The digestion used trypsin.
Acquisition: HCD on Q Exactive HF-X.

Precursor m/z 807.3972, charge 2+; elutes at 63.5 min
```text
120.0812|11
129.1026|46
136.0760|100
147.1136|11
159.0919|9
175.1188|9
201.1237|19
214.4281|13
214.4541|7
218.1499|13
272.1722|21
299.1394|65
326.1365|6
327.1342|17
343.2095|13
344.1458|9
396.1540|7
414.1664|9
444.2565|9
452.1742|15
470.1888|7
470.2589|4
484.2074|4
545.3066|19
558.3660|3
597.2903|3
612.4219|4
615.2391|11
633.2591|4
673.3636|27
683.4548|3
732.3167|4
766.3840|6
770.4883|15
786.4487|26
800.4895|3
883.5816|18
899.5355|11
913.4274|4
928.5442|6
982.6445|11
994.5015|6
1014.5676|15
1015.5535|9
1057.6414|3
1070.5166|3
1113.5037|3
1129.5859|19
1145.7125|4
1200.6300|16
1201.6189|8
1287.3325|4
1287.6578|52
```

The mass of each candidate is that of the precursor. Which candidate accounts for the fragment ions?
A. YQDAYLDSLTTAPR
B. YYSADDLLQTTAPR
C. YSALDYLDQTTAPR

Best fit: B

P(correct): 99%
Peak labels:
mz,ion
136.0760,imm. Y
175.1188,y1
272.1722,y2
299.1394,a2
327.1342,b2
343.2095,y3
344.1458,internal DDL
396.1540,b3-H2O
414.1664,b3
444.2565,y4
470.2589,internal DLLQ
545.3066,y5
673.3636,y6
786.4487,y7
899.5355,y8
1014.5676,y9
1129.5859,y10
1200.6300,y11
1287.6578,y12